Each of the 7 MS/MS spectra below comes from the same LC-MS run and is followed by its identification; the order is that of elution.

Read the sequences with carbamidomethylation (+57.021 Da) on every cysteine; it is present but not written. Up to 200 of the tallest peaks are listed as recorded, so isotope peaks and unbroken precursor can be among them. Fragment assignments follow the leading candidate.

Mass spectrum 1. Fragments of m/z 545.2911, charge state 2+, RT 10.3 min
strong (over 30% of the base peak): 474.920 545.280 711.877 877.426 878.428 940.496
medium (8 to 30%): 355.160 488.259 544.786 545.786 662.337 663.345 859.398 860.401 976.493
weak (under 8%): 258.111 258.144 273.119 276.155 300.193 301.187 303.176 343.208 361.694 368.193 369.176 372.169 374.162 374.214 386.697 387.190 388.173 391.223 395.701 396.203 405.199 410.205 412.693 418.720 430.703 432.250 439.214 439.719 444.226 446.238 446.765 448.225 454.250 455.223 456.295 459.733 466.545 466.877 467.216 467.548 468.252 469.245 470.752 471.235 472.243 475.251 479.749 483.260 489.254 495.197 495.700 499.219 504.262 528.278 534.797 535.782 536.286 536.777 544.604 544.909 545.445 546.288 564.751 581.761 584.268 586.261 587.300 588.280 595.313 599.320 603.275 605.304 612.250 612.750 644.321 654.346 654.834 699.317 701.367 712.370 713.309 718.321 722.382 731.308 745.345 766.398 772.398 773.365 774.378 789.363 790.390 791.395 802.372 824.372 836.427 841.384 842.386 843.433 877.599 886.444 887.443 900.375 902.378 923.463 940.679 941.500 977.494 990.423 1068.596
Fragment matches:
| m/z | ion |
|---|---|
| 258.144 | y2-H2O+ |
| 273.119 | int(SQG) |
| 276.155 | y2+ |
| 300.193 | b3+ |
| 386.697 | y7-H2O++ |
| 387.190 | y3-H2O+ |
| 388.173 | y3-NH3+ |
| 395.701 | y7++ |
| 405.199 | y3+ |
| 430.703 | y8-NH3++ |
| 439.214 | y8++ |
| 439.719 | y8++ iso1 |
| 468.252 | b5-NH3+ |
| 479.749 | y9-H2O++ |
| 504.262 | y4+ |
| 536.286 | prec-H2O++ |
| 536.777 | prec-NH3++ |
| 587.300 | y5-H2O+ |
| 588.280 | y5-NH3+ |
| 605.304 | y5+ |
| 644.321 | y6-H2O+ |
| 662.337 | y6+ |
| 663.345 | y6+ iso1 |
| 772.398 | y7-H2O+ |
| 773.365 | y7-NH3+ |
| 790.390 | y7+ |
| 791.395 | y7+ iso1 |
| 859.398 | y8-H2O+ |
| 860.401 | y8-H2O+ iso1 |
| 877.426 | y8+ |
| 878.428 | y8+ iso1 |
| 976.493 | y9+ |
| 977.494 | y9+ iso1 |
Peptide: LVSQGTVEEK
Match probability: 99%
From protein: SNF2/helicase domain protein (MXAN_2258, Q1DA44) | Protein's organism: Myxococcus xanthus
Probable co-eluting peptide: NVPQEKPAANVNAGAR, 3+, precursor 545.96. Ions: y3+ 303.176, y4+ 374.214, y5+ 488.259, y7+ 701.367, y10+ 940.496, y11+ 1068.596

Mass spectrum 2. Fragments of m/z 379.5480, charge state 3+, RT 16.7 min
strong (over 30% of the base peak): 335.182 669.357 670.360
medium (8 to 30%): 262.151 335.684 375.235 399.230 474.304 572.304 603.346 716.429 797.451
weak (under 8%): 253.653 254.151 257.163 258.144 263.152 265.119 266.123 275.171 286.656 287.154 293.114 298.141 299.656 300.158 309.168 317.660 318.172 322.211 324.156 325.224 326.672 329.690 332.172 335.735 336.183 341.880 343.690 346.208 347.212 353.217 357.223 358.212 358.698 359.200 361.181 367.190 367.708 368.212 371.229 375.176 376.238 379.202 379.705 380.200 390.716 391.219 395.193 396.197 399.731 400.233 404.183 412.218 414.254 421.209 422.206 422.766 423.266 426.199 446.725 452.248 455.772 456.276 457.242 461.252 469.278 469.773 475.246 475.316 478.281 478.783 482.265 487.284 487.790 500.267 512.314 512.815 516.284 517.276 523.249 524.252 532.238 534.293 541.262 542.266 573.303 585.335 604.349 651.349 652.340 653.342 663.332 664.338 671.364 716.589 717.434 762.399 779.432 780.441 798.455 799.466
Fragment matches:
| m/z | ion |
|---|---|
| 262.151 | y2+ |
| 263.152 | y2+ iso1 |
| 265.119 | a2+ |
| 266.123 | a2+ iso1 |
| 293.114 | b2+ |
| 332.172 | b5++ |
| 353.217 | int(EKI-H2O) |
| 357.223 | y3-H2O+ |
| 358.212 | y3-NH3+ |
| 371.229 | int(EKI) |
| 375.235 | y3+ |
| 376.238 | y3+ iso1 |
| 404.183 | b3-NH3+ |
| 414.254 | y7-NH3++ |
| 421.209 | b3+ |
| 422.766 | y7++ |
| 423.266 | y7++ iso1 |
| 474.304 | y4+ |
| 478.281 | y8-H2O++ |
| 478.783 | y8-H2O++ iso1 |
| 487.284 | y8++ |
| 487.790 | y8++ iso1 |
| 516.284 | b4-H2O+ |
| 534.293 | b4+ |
| 585.335 | y5-H2O+ |
| 603.346 | y5+ |
| 604.349 | y5+ iso1 |
| 663.332 | b5+ |
| 664.338 | b5+ iso1 |
| 716.429 | y6+ |
| 717.434 | y6+ iso1 |
| 762.399 | b6+ |
Peptide: YEKIEVLSR
Match probability: 99%
From protein: Large ribosomal subunit protein bL19 (rplS, Q1D6I1) | Protein's organism: Myxococcus xanthus
Probable co-eluting peptide: LIIKPPEAQK, 3+, precursor 379.57. Ions: y2+ 275.171, y3+ 346.208, y5+ 572.304, y6+ 669.357, y7+ 797.451

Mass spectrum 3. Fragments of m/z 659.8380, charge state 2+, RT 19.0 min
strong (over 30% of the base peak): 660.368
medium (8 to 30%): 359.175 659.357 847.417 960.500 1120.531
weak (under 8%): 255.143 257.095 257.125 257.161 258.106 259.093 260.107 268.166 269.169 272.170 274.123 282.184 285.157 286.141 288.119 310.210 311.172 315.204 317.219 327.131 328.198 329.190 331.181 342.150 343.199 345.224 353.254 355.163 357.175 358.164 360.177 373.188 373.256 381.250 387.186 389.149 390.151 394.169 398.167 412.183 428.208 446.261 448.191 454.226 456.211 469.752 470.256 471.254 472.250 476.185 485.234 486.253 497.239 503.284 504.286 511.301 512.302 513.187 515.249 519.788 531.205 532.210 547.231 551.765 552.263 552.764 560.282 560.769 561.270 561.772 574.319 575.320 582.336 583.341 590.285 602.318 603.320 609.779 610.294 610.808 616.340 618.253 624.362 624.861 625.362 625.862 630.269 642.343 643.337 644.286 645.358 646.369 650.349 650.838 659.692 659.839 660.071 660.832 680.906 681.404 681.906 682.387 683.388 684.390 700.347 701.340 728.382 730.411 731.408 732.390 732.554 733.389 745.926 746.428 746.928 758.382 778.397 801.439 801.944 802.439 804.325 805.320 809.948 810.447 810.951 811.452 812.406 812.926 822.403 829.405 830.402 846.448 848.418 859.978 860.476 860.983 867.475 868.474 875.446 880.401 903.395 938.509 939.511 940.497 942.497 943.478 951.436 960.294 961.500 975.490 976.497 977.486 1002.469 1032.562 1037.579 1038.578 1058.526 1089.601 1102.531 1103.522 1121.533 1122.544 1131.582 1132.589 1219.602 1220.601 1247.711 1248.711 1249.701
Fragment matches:
| m/z | ion |
|---|---|
| 260.107 | int(VC) |
| 274.123 | int(CL) |
| 286.141 | int(GEV) |
| 317.219 | y3+ |
| 331.181 | a3+ |
| 357.175 | int(AGEV) |
| 359.175 | b3+ |
| 360.177 | b3+ iso1 |
| 373.188 | int(VCL) |
| 387.186 | int(LDSA) |
| 389.149 | int(CLD) |
| 390.151 | int(CLD) iso1 |
| 446.261 | y4+ |
| 476.185 | int(CLDS) |
| 486.253 | y5-NH3+ |
| 503.284 | y5+ |
| 504.286 | y5+ iso1 |
| 551.765 | y11-H2O++ |
| 552.263 | y11-H2O++ iso1 |
| 552.764 | y11-H2O++ iso2 |
| 560.769 | y11++ |
| 561.270 | y11++ iso1 |
| 561.772 | y11++ iso2 |
| 574.319 | y6+ |
| 575.320 | y6+ iso1 |
| 645.358 | y7+ |
| 650.838 | prec-H2O++ |
| 659.839 | prec++ |
| 732.390 | y8+ |
| 733.389 | y8+ iso1 |
| 829.405 | y9-H2O+ |
| 830.402 | y9-H2O+ iso1 |
| 847.417 | y9+ |
| 848.418 | y9+ iso1 |
| 942.497 | y10-H2O+ |
| 943.478 | y10-NH3+ |
| 960.500 | y10+ |
| 961.500 | y10+ iso1 |
| 1102.531 | y11-H2O+ |
| 1120.531 | y11+ |
| 1121.533 | y11+ iso1 |
| 1122.544 | y11+ iso2 |
| 1219.602 | y12+ |
| 1220.601 | y12+ iso1 |
Peptide: VVCLDSAAGEVAK
Match probability: 99%
From protein: Non-ribosomal peptide synthetase/polyketide synthase (MXAN_3779, Q1D5W2) | Protein's organism: Myxococcus xanthus
Probable co-eluting peptide: AGGAVEEIPLVAHKPESAAK, 3+, precursor 658.69. Ions: b4+ 257.125, b6+ 485.234, y6+ 602.318, y7+ 730.411, y8+ 867.475, y9+ 938.509, y10+ 1037.579, y12+ 1247.711

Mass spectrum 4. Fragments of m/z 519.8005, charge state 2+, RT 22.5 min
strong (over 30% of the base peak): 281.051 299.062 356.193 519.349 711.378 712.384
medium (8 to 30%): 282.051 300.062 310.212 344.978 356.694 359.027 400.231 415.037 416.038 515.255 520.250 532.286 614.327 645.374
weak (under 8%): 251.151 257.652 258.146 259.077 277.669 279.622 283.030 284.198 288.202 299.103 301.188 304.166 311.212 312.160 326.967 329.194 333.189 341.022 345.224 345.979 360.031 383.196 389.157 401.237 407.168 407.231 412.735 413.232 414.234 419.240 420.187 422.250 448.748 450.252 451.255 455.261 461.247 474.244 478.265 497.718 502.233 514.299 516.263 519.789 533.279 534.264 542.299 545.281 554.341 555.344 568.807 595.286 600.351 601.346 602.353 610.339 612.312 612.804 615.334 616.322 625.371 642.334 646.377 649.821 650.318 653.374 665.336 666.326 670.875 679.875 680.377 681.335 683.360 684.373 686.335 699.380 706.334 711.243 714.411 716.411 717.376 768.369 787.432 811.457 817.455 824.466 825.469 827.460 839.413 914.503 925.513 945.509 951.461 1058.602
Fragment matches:
| m/z | ion |
|---|---|
| 310.212 | b3-H2O+ |
| 311.212 | b3-H2O+ iso1 |
| 329.194 | y3+ |
| 356.193 | y7++ |
| 356.694 | y7++ iso1 |
| 383.196 | int(PVDA) |
| 400.231 | y4+ |
| 401.237 | y4+ iso1 |
| 412.735 | y8++ |
| 515.255 | y5+ |
| 516.263 | y5+ iso1 |
| 614.327 | y6+ |
| 615.334 | y6+ iso1 |
| 711.378 | y7+ |
| 712.384 | y7+ iso1 |
| 824.466 | y8+ |
| 825.469 | y8+ iso1 |
| 925.513 | y9+ |
Peptide: LTIPVDAPGR
Match probability: 99%
From protein: Immunity MXAN-0049 protein domain-containing protein (MXAN_0484, Q1DF19) | Protein's organism: Myxococcus xanthus

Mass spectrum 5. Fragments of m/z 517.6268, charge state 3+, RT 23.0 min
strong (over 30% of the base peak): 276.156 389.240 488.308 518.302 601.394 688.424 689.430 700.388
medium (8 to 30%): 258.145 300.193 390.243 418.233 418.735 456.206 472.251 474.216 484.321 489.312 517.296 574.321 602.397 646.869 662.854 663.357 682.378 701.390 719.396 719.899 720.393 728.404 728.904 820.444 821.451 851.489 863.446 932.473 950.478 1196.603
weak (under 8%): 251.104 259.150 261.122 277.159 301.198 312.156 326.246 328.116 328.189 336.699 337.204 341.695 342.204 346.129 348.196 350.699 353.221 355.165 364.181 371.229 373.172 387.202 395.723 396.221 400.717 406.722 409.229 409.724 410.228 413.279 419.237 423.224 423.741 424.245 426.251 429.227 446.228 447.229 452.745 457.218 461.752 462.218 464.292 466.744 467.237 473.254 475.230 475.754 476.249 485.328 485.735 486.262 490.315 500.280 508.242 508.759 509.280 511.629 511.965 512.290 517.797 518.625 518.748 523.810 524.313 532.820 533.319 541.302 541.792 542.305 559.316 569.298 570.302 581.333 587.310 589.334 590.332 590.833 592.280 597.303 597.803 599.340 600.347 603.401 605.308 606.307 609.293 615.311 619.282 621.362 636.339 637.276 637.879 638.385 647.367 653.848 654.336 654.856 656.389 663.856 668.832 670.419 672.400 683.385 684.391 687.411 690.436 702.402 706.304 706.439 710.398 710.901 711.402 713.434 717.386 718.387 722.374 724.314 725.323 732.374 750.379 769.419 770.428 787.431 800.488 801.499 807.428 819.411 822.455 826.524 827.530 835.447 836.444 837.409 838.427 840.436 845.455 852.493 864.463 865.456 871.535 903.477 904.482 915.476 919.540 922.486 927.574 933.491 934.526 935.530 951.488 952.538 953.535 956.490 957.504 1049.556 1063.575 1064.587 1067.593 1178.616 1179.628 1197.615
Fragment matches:
| m/z | ion |
|---|---|
| 251.104 | int(YS) |
| 258.145 | y2-H2O+ |
| 259.150 | y2-H2O+ iso1 |
| 276.156 | y2+ |
| 277.159 | y2+ iso1 |
| 300.193 | int(SIV) |
| 301.198 | int(SIV) iso1 |
| 326.246 | int(IVL) |
| 341.695 | b6-H2O++ |
| 342.204 | int(VLE) |
| 350.699 | b6++ |
| 371.229 | y3-H2O+ |
| 373.172 | int(KED) |
| 389.240 | y3+ |
| 390.243 | y3+ iso1 |
| 413.279 | int(SIVL) |
| 423.224 | b7-H2O++ |
| 426.251 | y7++ |
| 466.744 | b8-H2O++ |
| 467.237 | b8-NH3++ |
| 488.308 | y4+ |
| 489.312 | y4+ iso1 |
| 490.315 | y4+ iso2 |
| 511.629 | prec-H2O+++ |
| 511.965 | prec-H2O+++ iso1 |
| 581.333 | b5-H2O+ |
| 599.340 | b5+ |
| 601.394 | y5+ |
| 602.397 | y5+ iso1 |
| 603.401 | y5+ iso2 |
| 653.848 | y11-H2O++ |
| 654.336 | y11-NH3++ |
| 662.854 | y11++ |
| 663.357 | y11++ iso1 |
| 663.856 | y11++ iso2 |
| 670.419 | y6-H2O+ |
| 682.378 | b6-H2O+ |
| 683.385 | b6-H2O+ iso1 |
| 684.391 | b6-H2O+ iso2 |
| 688.424 | y6+ |
| 689.430 | y6+ iso1 |
| 690.436 | y6+ iso2 |
| 700.388 | b6+ |
| 701.390 | b6+ iso1 |
| 719.396 | y12++ |
| 719.899 | y12++ iso1 |
| 851.489 | y7+ |
| 852.493 | y7+ iso1 |
| 863.446 | b7+ |
| 922.486 | a8+ |
| 932.473 | b8-H2O+ |
| 934.526 | y8-H2O+ |
| 935.530 | y8-H2O+ iso1 |
| 950.478 | b8+ |
| 951.488 | b8+ iso1 |
| 952.538 | y8+ |
| 953.535 | y8+ iso1 |
| 1049.556 | y9-H2O+ |
| 1063.575 | b9+ |
| 1064.587 | b9+ iso1 |
| 1196.603 | y10+ |
| 1197.615 | y10+ iso1 |
Peptide: LLKEDTYSIVLEK
Match probability: 99%
From protein: tRNA-cytidine(32) 2-sulfurtransferase (ttcA, Q1CZQ8) | Protein's organism: Myxococcus xanthus

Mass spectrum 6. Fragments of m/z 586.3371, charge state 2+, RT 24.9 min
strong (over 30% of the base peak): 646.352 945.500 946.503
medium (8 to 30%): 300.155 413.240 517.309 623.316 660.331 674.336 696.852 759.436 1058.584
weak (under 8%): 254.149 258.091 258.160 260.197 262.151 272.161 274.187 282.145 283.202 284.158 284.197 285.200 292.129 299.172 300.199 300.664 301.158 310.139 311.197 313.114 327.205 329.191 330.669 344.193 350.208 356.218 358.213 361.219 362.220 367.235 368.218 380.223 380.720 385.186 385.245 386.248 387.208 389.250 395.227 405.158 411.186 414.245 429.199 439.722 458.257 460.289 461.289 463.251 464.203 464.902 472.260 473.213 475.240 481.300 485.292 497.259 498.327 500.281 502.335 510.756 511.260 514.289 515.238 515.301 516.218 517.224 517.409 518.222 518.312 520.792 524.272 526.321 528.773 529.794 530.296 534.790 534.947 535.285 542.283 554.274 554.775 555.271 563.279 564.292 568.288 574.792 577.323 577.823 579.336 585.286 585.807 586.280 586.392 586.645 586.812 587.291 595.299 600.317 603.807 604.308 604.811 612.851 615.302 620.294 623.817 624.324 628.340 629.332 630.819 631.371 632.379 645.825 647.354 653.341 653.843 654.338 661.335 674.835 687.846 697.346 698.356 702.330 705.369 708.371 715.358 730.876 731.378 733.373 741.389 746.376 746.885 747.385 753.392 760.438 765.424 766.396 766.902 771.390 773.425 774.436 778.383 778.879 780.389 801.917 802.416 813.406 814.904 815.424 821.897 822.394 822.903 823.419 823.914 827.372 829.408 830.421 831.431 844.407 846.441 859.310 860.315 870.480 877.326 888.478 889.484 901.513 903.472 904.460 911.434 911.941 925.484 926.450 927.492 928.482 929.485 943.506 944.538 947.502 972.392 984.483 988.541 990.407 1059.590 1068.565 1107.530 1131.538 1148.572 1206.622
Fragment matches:
| m/z | ion |
|---|---|
| 274.187 | y2+ |
| 282.145 | int(LGE-H2O) |
| 284.197 | b3+ |
| 285.200 | b3+ iso1 |
| 300.155 | int(LGE) |
| 301.158 | int(LGE) iso1 |
| 344.193 | y3-NH3+ |
| 361.219 | y3+ |
| 362.220 | y3+ iso1 |
| 380.223 | y7++ |
| 385.245 | a4+ |
| 386.248 | a4+ iso1 |
| 395.227 | b4-H2O+ |
| 413.240 | b4+ |
| 414.245 | b4+ iso1 |
| 429.199 | int(GEIE) |
| 460.289 | y4+ |
| 461.289 | y4+ iso1 |
| 498.327 | a5+ |
| 500.281 | y5-NH3+ |
| 517.309 | y5+ |
| 518.312 | y5+ iso1 |
| 520.792 | y10-H2O++ |
| 526.321 | b5+ |
| 529.794 | y10++ |
| 530.296 | y10++ iso1 |
| 628.340 | y6-H2O+ |
| 629.332 | y6-NH3+ |
| 646.352 | y6+ |
| 647.354 | y6+ iso1 |
| 759.436 | y7+ |
| 760.438 | y7+ iso1 |
| 888.478 | y8+ |
| 889.484 | y8+ iso1 |
| 927.492 | y9-H2O+ |
| 928.482 | y9-NH3+ |
| 929.485 | y9-NH3+ iso1 |
| 945.500 | y9+ |
| 946.503 | y9+ iso1 |
| 947.502 | y9+ iso2 |
| 1058.584 | y10+ |
| 1059.590 | y10+ iso1 |
Peptide: LLGEIEGVSVR
Match probability: 99%
From protein: Protein transporter, outer bacterial membrane secretin (Secretin) family (MXAN_3106, Q1D7R4) | Protein's organism: Myxococcus xanthus
Probable co-eluting peptide: GVPIFPCSKIPVSDSR, 3+, precursor 586.98. Ions: b3+ 254.149, y2+ 262.151, b4+ 367.235, y5+ 563.279, y6+ 660.331, b7+ 771.390, y8+ 901.513, y9+ 988.541, y10+ 1148.572

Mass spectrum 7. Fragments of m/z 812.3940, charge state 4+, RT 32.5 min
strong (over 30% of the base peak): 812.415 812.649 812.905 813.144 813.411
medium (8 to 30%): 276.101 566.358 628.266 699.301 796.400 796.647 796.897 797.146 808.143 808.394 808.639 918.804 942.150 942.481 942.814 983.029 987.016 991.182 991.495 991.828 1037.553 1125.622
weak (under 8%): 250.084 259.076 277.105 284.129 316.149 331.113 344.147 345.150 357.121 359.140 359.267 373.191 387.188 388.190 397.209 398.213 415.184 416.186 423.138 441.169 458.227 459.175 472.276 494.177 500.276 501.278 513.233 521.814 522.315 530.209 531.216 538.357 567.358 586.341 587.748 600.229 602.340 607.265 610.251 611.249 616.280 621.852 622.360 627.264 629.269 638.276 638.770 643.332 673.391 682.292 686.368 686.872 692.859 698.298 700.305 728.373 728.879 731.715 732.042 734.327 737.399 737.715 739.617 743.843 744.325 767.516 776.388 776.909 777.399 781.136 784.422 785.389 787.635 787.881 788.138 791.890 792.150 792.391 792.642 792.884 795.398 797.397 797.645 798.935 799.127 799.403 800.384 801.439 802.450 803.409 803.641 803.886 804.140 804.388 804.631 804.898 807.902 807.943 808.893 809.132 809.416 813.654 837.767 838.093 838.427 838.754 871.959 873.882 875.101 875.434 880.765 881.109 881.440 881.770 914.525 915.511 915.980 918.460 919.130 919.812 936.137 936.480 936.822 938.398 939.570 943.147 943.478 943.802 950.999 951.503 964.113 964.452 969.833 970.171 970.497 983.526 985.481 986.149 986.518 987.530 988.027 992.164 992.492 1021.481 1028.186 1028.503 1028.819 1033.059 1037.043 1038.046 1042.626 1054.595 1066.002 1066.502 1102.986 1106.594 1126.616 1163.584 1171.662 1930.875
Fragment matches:
| m/z | ion |
|---|---|
| 259.076 | b2-NH3+ |
| 276.101 | b2+ |
| 277.105 | b2+ iso1 |
| 359.140 | b3-CH4SO+ |
| 359.267 | y3+ |
| 423.138 | b3+ |
| 458.227 | int(EAEK) |
| 459.175 | int(EEEA) |
| 494.177 | b4+ |
| 521.814 | y9++ |
| 522.315 | y9++ iso1 |
| 586.341 | y10++ |
| 587.748 | b10++ |
| 602.340 | y5+ |
| 607.265 | b5+ |
| 621.852 | y11++ |
| 638.276 | b11++ |
| 673.391 | y6+ |
| 686.368 | y12++ |
| 686.872 | y12++ iso1 |
| 744.325 | b14-NH3++ |
| 784.422 | y7-NH3+ |
| 796.400 | prec-CH4SO++++ |
| 796.647 | prec-CH4SO++++ iso1 |
| 796.897 | prec-CH4SO++++ iso2 |
| 797.146 | prec-CH4SO++++ iso3 |
| 801.439 | y7+ |
| 802.450 | y7+ iso1 |
| 807.902 | prec-H2O++++ |
| 808.143 | prec-NH3++++ |
| 808.394 | prec-NH3++++ iso1 |
| 808.639 | prec-NH3++++ iso2 |
| 808.893 | prec-NH3++++ iso3 |
| 837.767 | y23+++ |
| 871.959 | y15++ |
| 873.882 | b16++ |
| 880.765 | y24+++ |
| 914.525 | y8+ |
| 918.460 | y25+++ |
| 938.398 | b17++ |
| 942.150 | y26+++ |
| 942.481 | y26+++ iso1 |
| 942.814 | y26+++ iso2 |
| 943.147 | y26+++ iso3 |
| 950.999 | y17++ |
| 951.503 | y17++ iso1 |
| 986.518 | y18++ |
| 987.016 | y18++ iso1 |
| 1037.043 | y19++ |
| 1037.553 | y19++ iso1 |
| 1042.626 | y9+ |
| 1102.986 | b20++ |
| 1171.662 | y10+ |
Peptide: M[Oxidation]QM[Oxidation]ALESVDHTAASIEEEAEKIQANELVK
Match probability: 99%
From protein: PspA/IM30 family protein (MXAN_5703, Q1D0I2) | Protein's organism: Myxococcus xanthus
Probable co-eluting peptide: LSDAIADGDPIVAVIR, 2+, precursor 812.95. Ions: b3+ 316.149, b4+ 387.188, y7+ 767.516, y10+ 1054.595, y11+ 1125.622

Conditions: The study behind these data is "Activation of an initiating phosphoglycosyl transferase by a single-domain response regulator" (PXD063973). This one is from Myxococcus xanthus DK 1622. Conditions of this sample: strain: DK1622 background; material: cells. Protein digestion was performed with trypsin. Data were collected with HCD fragmentation on Orbitrap Exploris 480.